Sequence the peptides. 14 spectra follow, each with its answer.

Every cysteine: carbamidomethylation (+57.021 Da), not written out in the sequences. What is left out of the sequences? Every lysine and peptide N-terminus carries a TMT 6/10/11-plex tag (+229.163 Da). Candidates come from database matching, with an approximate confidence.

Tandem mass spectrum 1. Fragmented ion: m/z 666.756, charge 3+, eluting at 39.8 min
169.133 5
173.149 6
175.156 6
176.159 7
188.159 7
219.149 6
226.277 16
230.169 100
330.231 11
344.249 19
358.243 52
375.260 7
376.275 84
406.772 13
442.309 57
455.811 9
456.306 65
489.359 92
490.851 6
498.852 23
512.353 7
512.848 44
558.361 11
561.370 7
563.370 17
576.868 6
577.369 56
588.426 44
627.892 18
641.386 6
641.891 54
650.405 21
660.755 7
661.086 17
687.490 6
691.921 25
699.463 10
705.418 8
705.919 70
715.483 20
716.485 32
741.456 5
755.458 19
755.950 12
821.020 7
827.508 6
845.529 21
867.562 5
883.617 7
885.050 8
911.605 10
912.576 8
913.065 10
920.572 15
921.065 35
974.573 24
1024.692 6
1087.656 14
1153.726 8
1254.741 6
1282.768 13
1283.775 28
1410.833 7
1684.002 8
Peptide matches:
* QKPVLEEQVIK | 99%
Mods: only the fixed ones | Calculated mass: 1997.2493 Da | Organism: Homo sapiens
Annotation: 230.169 tag ion | 330.231 a1 | 358.243 b2^2 | 376.275 y1 | 406.772 b3^2 | 456.306 b4^2 | 489.359 y2 | 512.848 b5^2 | 577.369 b6^2 | 588.426 y3 | 641.891 b7^2 | 660.755 parent-18^3 | 661.086 parent-17^3 | 687.490 a2 | 699.463 y4-17 | 705.919 b8^2 | 715.483 b2 | 716.485 y4 | 755.458 b9^2 | 821.020 y10^2 | 827.508 y5-18 | 845.529 y5 | 883.617 a4 | 911.605 b4 | 974.573 y6 | 1024.692 b5 | 1087.656 y7 | 1153.726 b6 | 1282.768 b7 | 1283.775 y9 | 1410.833 b8

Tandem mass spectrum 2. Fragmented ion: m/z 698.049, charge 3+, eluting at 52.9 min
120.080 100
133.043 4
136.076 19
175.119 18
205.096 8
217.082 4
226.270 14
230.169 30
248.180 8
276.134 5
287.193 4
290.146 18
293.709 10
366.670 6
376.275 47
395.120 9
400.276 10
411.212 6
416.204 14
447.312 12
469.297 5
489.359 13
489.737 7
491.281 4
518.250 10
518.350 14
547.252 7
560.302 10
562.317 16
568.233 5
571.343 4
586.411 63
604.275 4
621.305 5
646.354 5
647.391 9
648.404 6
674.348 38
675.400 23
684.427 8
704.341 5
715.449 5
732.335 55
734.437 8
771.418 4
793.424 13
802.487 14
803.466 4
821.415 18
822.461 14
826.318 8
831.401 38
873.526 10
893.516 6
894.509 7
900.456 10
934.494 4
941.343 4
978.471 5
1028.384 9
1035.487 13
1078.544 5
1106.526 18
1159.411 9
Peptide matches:
* DSDGQVFGALASEPLK | 99%
Mods: only the fixed ones | Calculated mass: 2091.1254 Da | Organism: Homo sapiens
Annotation: 120.080 immonium F | 205.096 int FG | 217.082 int SE | 230.169 tag ion | 276.134 int FGA | 293.709 y3^2 | 376.275 y1 | 489.359 y2 | 547.252 b3 | 586.411 y3 | 604.275 b4 | 704.341 a5 | 715.449 y4 | 732.335 b5 | 802.487 y5 | 831.401 b6 | 873.526 y6 | 978.471 b7 | 1035.487 b8 | 1106.526 b9

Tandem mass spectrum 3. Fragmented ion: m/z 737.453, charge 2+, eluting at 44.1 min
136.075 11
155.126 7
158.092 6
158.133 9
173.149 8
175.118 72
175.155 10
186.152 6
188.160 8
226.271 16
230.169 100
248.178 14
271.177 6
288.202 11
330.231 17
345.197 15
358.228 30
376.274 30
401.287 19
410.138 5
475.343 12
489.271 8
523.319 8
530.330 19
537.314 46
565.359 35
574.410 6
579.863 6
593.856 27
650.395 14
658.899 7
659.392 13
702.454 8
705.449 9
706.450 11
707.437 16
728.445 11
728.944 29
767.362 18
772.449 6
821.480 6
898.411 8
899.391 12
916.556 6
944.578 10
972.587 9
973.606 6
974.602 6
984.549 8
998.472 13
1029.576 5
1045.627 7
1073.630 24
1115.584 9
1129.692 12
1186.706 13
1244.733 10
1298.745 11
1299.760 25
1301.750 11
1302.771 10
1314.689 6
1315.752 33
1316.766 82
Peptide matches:
* DKLEEILR | 98%
Mods: only the fixed ones | Calculated mass: 1472.8968 Da
Annotation: 158.092 y1-17 | 175.118 y1 | 230.169 tag ion | 271.177 y2-17 | 288.202 y2 | 345.197 b1 | 401.287 y3 | 530.330 y4 | 537.314 b5^2 | 565.359 y7^2 | 593.856 b6^2 | 650.395 b7^2 | 702.454 b2 | 728.445 parent-18^2 | 728.944 parent-17^2 | 772.449 y6 | 944.578 b4 | 1045.627 a5 | 1073.630 b5 | 1186.706 b6

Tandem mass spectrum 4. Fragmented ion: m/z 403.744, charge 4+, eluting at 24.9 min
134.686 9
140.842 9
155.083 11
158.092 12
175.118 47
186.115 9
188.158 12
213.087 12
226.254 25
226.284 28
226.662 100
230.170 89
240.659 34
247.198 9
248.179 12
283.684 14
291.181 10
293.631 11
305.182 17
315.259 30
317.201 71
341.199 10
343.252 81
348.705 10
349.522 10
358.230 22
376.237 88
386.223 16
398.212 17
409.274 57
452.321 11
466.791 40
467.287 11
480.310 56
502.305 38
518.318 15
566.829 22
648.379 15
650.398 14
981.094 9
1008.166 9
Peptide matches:
* LHEADATLKR | 99%
Mods: only the fixed ones | Calculated mass: 1610.9510 Da | Organism: Homo sapiens
Annotation: 158.092 y1-17 | 175.118 y1 | 230.170 tag ion | 240.659 b2^2 | 305.182 b3^2 | 315.259 a1 | 343.252 b1 | 398.212 b5^2 | 409.274 y5^2 | 452.321 a2 | 466.791 y6^2 | 480.310 b2 | 502.305 y7^2 | 566.829 y8^2

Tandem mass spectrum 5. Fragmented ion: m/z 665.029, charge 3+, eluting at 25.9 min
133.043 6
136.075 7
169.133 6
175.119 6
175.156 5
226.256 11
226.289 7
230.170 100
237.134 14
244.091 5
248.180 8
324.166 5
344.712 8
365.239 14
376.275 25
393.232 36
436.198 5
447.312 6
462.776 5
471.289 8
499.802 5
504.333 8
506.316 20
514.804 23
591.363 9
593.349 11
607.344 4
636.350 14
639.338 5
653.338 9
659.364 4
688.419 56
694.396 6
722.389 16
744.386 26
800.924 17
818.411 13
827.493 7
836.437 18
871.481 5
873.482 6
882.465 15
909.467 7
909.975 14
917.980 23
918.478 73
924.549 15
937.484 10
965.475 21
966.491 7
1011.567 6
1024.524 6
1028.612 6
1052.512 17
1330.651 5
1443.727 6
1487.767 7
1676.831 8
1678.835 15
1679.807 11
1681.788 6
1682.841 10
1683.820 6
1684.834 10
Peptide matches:
* YISENESPRPSQK | 99%
Mods: only the fixed ones | Calculated mass: 1992.0682 Da | Organism: Homo sapiens
Annotation: 136.075 immonium Y | 230.170 tag ion | 244.091 int EN | 344.712 y4^2 | 365.239 a1 | 376.275 y1 | 393.232 b1 | 462.776 y6-17^2 | 471.289 y6^2 | 504.333 y2 | 506.316 b2 | 514.804 y7^2 | 591.363 y3 | 593.349 b3 | 636.350 y9^2 | 653.338 b9^2 | 688.419 y4 | 694.396 a4 | 722.389 b4 | 744.386 y11^2 | 800.924 y12^2 | 818.411 b5-18 | 827.493 y5-17 | 836.437 b5 | 924.549 y6-17 | 937.484 a6 | 965.475 b6 | 1011.567 y7-17 | 1028.612 y7 | 1052.512 b7 | 1487.767 y11

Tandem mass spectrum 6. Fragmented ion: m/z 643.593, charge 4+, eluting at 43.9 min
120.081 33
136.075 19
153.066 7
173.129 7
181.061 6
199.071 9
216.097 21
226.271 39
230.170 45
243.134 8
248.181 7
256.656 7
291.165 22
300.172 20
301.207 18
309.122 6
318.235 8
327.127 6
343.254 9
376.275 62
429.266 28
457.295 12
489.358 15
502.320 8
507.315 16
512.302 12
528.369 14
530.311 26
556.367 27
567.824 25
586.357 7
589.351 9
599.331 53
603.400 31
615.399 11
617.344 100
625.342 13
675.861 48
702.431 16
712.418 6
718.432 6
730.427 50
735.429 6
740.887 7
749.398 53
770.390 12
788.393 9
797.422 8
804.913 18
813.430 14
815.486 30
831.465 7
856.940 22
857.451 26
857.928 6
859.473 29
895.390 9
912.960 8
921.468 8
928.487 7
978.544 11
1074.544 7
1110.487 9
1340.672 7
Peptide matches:
* AQTSLESQFTDRYPDNLK | 99%
Mods: only the fixed ones | Calculated mass: 2570.3382 Da | Organism: Homo sapiens
Annotation: 120.081 immonium F | 136.075 immonium Y | 216.097 int SQ | 230.170 tag ion | 243.134 int LE | 301.207 b1 | 327.127 int PDN | 376.275 y1 | 429.266 b2 | 489.358 y2 | 502.320 a3 | 512.302 b3-18 | 530.311 b3 | 567.824 y7^2 | 589.351 a4 | 599.331 b4-18 | 603.400 y3 | 617.344 b4 | 625.342 y8^2 | 675.861 y9^2 | 702.431 a5 | 712.418 b5-18 | 718.432 y4 | 730.427 b5 | 740.887 y10-17^2 | 749.398 y10^2 | 788.393 b12-18^2 | 804.913 y11-17^2 | 813.430 y11^2 | 815.486 y5 | 856.940 y12^2 | 859.473 b6 | 912.960 y13-17^2 | 921.468 y13^2 | 928.487 b7-18 | 978.544 y6 | 1074.544 b8

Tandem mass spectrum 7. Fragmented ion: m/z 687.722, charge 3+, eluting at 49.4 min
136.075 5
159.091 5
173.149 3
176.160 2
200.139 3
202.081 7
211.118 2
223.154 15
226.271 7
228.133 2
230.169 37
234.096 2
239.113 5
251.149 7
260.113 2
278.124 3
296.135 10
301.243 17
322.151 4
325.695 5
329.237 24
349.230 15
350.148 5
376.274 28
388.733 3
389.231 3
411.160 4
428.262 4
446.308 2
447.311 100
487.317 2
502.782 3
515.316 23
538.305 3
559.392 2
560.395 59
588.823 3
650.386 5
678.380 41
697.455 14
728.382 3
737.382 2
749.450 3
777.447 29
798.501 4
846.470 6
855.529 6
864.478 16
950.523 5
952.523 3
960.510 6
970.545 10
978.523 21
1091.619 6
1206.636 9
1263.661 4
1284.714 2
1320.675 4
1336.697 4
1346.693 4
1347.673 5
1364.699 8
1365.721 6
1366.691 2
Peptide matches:
* VWYVSNIDGTHIAK | 99%
Mods: only the fixed ones | Calculated mass: 2060.1461 Da | Organism: Homo sapiens
Annotation: 136.075 immonium Y | 159.091 immonium W | 200.139 int NI-28 | 202.081 int SN | 211.118 int TH-28 | 223.154 int HI-28 | 228.133 int NI | 230.169 tag ion | 239.113 int TH | 251.149 int HI | 278.124 int GTH-18 | 296.135 int GTH | 301.243 a1 | 329.237 b1 | 349.230 y4^2 | 350.148 int WY | 376.274 y1 | 411.160 int DGTH | 428.262 y6^2 | 447.311 y2 | 487.317 a2 | 515.316 b2 | 560.395 y3 | 650.386 a3 | 678.380 b3 | 697.455 y4 | 749.450 a4 | 777.447 b4 | 798.501 y5 | 846.470 b5-18 | 855.529 y6 | 864.478 b5 | 950.523 a6 | 960.510 b6-18 | 970.545 y7 | 978.523 b6 | 1206.636 b8 | 1263.661 b9 | 1284.714 y10 | 1336.697 a10 | 1346.693 b10-18 | 1347.673 b10-17 | 1364.699 b10

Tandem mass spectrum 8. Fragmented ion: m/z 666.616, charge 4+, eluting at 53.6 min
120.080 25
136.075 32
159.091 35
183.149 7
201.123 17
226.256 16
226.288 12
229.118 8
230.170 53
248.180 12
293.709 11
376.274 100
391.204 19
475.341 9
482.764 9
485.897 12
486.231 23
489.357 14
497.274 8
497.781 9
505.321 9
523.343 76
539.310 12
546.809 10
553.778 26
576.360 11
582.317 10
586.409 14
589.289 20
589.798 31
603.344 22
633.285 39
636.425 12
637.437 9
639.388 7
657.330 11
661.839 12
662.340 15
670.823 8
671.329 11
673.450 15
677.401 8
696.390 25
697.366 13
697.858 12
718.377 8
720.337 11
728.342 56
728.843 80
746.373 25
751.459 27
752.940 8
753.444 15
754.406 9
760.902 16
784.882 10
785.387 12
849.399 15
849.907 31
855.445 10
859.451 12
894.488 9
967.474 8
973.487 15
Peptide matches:
* CNEIINWLDKNQTAEK | 99%
Mods: only the fixed ones | Calculated mass: 2662.4357 Da | Organism: Homo sapiens
Annotation: 159.091 immonium W | 230.170 tag ion | 376.274 y1 | 486.231 b2-18 | 505.321 y2 | 576.360 y3 | 633.285 b3 | 677.401 y4 | 696.390 y8^2 | 718.377 a4 | 746.373 b4 | 752.940 y9^2 | 753.444 y9^2 iso1 | 859.451 b5 | 894.488 y11-17^2 | 973.487 b6

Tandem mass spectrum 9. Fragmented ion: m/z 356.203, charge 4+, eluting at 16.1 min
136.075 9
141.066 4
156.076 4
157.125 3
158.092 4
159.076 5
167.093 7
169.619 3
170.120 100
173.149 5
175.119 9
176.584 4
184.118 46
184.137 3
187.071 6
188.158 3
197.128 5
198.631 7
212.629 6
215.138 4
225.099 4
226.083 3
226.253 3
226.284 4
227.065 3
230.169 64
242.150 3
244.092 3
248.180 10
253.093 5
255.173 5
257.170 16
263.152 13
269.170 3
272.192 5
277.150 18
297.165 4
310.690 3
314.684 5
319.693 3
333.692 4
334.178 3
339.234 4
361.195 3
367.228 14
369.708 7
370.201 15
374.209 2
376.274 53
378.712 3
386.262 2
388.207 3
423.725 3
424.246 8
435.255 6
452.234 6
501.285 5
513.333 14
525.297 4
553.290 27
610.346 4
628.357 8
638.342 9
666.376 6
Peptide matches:
* HGELQDHK | 99%
Mods: only the fixed ones | Calculated mass: 1420.7829 Da | Organism: Homo sapiens
Annotation: 159.076 int GE-28 | 184.118 b1^2 | 187.071 int GE | 212.629 b2^2 | 225.099 int DH-28 | 230.169 tag ion | 242.150 int LQ | 244.092 int QD | 253.093 int DH | 257.170 y2^2 | 277.150 b3^2 | 314.684 y3^2 | 333.692 b4^2 | 339.234 a1 | 367.228 b1 | 369.708 y4-18^2 | 370.201 y4-17^2 | 376.274 y1 | 378.712 y4^2 | 424.246 b2 | 435.255 y5^2 | 513.333 y2 | 525.297 a3 | 553.290 b3 | 610.346 y3-18 | 628.357 y3 | 666.376 b4

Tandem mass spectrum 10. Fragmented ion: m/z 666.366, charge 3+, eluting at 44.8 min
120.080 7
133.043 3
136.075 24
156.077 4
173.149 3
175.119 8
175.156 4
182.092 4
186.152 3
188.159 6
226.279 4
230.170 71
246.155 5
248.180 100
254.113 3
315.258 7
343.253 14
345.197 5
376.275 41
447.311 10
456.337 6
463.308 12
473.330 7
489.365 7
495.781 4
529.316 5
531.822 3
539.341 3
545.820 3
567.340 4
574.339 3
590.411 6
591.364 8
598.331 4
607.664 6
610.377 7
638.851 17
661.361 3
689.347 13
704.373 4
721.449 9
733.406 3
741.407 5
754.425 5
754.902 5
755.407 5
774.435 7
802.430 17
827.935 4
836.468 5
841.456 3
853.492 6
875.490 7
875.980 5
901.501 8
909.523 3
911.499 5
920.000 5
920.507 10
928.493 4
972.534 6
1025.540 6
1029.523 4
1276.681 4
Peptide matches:
* IGECLVAPSSYQSK | 99%
Mods: only the fixed ones | Calculated mass: 1996.0705 Da | Organism: Homo sapiens
Annotation: 133.043 immonium C(cam) | 136.075 immonium Y | 230.170 tag ion | 315.258 a1 | 343.253 b1 | 376.275 y1 | 463.308 y2 | 529.316 b3 | 574.339 y3-17 | 591.364 y3 | 598.331 y9^2 | 689.347 b4 | 754.425 y4 | 774.435 a5 | 802.430 b5 | 841.456 y5 | 901.501 b6 | 928.493 y6 | 972.534 b7 | 1025.540 y7

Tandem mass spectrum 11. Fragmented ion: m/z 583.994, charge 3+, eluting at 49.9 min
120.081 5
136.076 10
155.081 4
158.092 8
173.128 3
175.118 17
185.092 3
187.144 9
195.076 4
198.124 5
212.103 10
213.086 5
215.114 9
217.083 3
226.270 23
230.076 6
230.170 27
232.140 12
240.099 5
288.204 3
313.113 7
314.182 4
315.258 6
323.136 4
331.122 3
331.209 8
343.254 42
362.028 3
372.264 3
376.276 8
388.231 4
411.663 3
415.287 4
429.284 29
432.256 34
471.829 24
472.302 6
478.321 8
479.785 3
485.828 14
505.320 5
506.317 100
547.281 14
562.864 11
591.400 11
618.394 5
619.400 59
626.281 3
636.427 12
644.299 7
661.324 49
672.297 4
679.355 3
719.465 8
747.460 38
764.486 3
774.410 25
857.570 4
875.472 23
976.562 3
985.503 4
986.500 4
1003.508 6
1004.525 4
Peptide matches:
* LYLQQTLNDTVGR | 99%
Mods: only the fixed ones | Calculated mass: 1748.9624 Da | Organism: Homo sapiens
Annotation: 136.076 immonium Y | 158.092 y1-17 | 175.118 y1 | 215.114 y2-17 | 217.083 int DT | 230.076 int ND | 230.170 tag ion | 232.140 y2 | 313.113 int NDT-18 | 314.182 y3-17 | 315.258 a1 | 331.122 int NDT | 331.209 y3 | 343.254 b1 | 432.256 y4 | 478.321 a2 | 506.317 b2 | 547.281 y5 | 591.400 a3 | 619.400 b3 | 644.299 y6-17 | 661.324 y6 | 719.465 a4 | 747.460 b4 | 774.410 y7 | 976.562 b6 | 985.503 y9-18 | 986.500 y9-18 iso1 | 1003.508 y9

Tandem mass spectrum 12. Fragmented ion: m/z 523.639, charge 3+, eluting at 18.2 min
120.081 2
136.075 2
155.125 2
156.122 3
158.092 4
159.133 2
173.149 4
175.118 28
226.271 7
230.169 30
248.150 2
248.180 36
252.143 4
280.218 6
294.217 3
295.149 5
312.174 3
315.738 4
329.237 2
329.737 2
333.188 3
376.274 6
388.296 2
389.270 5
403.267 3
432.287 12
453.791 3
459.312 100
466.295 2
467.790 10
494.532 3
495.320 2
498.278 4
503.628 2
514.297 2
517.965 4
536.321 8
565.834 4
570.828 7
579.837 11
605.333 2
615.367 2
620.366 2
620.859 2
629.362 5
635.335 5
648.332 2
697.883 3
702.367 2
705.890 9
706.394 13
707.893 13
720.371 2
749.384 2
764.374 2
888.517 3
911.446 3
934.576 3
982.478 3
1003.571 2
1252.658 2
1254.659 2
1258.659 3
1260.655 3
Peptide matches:
* KAFEHSVHR | 99%
Mods: only the fixed ones | Calculated mass: 1567.8989 Da | Organism: Homo sapiens
Annotation: 120.081 immonium F | 158.092 y1-17 | 175.118 y1 | 230.169 tag ion | 294.217 b1^2 | 295.149 y2-17 | 312.174 y2 | 329.737 b2^2 | 403.267 b3^2 | 467.790 b4^2 | 498.278 y4 | 517.965 parent-17^3 | 536.321 b5^2 | 570.828 b6-18^2 | 579.837 b6^2 | 620.366 b7-18^2 | 620.859 b7-17^2 | 629.362 b7^2 | 635.335 y5 | 764.374 y6 | 911.446 y7 | 934.576 b4 | 982.478 y8

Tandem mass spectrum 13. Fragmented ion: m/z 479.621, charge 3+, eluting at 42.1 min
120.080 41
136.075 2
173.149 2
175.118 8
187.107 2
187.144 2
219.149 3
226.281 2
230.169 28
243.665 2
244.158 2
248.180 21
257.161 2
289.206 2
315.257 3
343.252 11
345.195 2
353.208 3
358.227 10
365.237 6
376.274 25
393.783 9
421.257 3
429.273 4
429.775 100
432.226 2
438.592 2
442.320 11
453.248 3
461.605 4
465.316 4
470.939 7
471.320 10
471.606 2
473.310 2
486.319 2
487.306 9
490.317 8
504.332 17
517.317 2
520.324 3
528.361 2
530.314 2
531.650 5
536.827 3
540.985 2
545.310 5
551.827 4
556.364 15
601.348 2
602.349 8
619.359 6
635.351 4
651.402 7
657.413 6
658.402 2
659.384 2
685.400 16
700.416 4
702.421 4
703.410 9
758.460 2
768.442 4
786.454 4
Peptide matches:
* LVNETFQK | 99%
Mods: only the fixed ones | Calculated mass: 1435.8441 Da | Organism: Homo sapiens
Annotation: 120.080 immonium F | 230.169 tag ion | 244.158 y2-17^2 | 315.257 a1 | 343.252 b1 | 376.274 y1 | 442.320 b2 | 486.319 y2-18 | 487.306 y2-17 | 504.332 y2 | 556.364 b3 | 651.402 y3 | 657.413 a4 | 685.400 b4 | 758.460 a5 | 768.442 b5-18 | 786.454 b5

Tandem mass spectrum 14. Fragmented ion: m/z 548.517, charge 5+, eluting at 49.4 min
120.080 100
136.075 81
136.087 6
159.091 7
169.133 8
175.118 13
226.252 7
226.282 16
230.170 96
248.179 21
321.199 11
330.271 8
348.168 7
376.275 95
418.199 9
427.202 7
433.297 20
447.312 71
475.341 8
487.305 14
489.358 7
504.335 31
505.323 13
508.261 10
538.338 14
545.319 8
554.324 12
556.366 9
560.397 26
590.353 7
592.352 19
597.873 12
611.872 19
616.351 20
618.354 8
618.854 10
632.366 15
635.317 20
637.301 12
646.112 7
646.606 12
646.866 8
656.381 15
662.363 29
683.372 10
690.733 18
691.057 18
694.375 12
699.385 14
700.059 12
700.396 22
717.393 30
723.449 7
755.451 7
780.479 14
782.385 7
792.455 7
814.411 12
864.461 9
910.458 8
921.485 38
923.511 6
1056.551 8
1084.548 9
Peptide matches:
* YDEIKEEFDKLHQK | 99%
Mods: only the fixed ones | Calculated mass: 2737.5462 Da | Organism: Homo sapiens
Annotation: 120.080 immonium F | 136.075 immonium Y | 230.170 tag ion | 321.199 y3^2 | 376.275 y1 | 487.305 y2-17 | 504.335 y2 | 508.261 b2 | 545.319 b5-18^2 | 554.324 b5^2 | 556.366 y5^2 | 616.351 int KEE | 618.854 b6^2 | 637.301 b3 | 662.363 b10^3 | 683.372 b7^2 | 700.059 b11^3 | 700.396 b11^3 iso1 | 814.411 b9^2

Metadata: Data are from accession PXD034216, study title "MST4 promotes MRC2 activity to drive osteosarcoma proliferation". Species sampled: Homo sapiens. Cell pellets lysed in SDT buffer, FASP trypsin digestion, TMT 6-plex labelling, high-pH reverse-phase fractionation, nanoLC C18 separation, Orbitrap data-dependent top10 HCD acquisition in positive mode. Sample conditions: strain: SaOS-2; material: osteosarcoma cells; tmt mix: MST4 overexpression and empty vector control, three replicates each. Cleaved with trypsin. Run on Orbitrap Fusion, fragmented with HCD.